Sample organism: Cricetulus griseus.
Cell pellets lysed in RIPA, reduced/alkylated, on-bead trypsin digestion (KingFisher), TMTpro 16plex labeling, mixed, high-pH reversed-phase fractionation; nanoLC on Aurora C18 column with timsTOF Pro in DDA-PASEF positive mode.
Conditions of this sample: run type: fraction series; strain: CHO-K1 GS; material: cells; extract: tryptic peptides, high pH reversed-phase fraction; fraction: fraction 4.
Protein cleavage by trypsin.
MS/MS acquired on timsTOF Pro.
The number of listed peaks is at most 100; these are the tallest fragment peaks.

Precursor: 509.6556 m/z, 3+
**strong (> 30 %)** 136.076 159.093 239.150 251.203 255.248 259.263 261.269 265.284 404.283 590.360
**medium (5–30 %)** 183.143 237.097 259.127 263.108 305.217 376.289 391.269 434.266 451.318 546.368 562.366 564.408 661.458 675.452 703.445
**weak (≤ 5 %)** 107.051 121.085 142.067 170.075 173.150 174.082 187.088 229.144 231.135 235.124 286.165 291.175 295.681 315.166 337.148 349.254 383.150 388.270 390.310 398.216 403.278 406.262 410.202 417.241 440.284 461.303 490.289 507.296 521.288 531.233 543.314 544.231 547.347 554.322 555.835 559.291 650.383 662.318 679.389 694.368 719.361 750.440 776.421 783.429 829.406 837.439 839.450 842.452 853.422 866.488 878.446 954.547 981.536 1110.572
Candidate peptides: {"(+304.21)-VWIYPIK(+304.21)": "98%"}
Theoretical neutral mass: 1525.9518 Da; Mass error: -4.4 ppm; Matched intensity: 28%; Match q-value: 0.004; Measured neutral mass: 1525.945 Da; Order not fixed by the main ion series: none
Peak labels: 451.318 is y1+, 564.408 is y2+, 661.458 is y3+, 404.283 is b1+, 590.360 is b2+, 703.445 is b3+, 376.289 is a1+, 562.366 is a2+, 675.452 is a3+, 136.076 is immonium Y, 159.093 is immonium W, 305.217 is whole tag